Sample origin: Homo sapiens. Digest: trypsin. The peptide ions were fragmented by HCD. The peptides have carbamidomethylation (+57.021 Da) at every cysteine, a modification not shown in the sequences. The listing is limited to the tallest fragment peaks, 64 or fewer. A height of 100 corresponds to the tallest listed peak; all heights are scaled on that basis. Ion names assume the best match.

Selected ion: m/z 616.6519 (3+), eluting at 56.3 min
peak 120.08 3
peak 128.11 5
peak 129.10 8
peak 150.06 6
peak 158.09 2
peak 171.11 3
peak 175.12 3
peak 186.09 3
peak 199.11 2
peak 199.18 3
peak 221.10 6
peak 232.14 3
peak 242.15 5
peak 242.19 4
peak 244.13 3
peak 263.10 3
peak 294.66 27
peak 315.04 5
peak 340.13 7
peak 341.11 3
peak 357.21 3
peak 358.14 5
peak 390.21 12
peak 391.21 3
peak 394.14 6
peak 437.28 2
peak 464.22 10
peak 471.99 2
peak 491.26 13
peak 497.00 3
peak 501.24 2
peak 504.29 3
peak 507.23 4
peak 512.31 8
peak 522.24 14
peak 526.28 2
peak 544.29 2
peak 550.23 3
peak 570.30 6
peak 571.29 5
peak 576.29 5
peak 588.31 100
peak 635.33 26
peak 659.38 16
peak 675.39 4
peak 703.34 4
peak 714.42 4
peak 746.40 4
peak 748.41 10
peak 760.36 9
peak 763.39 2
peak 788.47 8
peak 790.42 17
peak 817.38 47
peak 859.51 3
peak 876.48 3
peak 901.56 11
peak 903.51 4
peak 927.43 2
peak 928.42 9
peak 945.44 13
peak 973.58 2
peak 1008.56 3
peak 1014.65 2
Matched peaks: imm(F) at 120.08; a1 at 128.11; y1-NH3 at 158.09; int PT-CO at 171.11; y1 at 175.12; int QG at 186.09; int PT at 199.11; y2 at 232.14; int IQ at 242.15; int IK at 242.19; int KD at 244.13; int DF at 263.10; y6^2 at 294.66; int IKD at 357.21; int QGGD at 358.14; y4 at 390.21; int DFM at 394.14; y10-H2O^2 at 464.22; y5 at 491.26; int DFMI at 507.23; b4 at 512.31; int KDFM at 522.24; y6-H2O at 570.30; y6 at 588.31; b5 at 659.38; y7 at 703.34; y8 at 760.36; b6 at 790.42; y9 at 817.38; b7 at 903.51; y10-H2O at 927.43; y10-NH3 at 928.42; y10 at 945.44
Interpretation: (ac)-IIKDFMIQGGDPTGTGR
Est. probability: 0.99
Elemental formula: C80H130N22O26S
Monoisotopic mass: 1846.9247 Da
Organism: Homo sapiens
Neutral mass: 1846.934 Da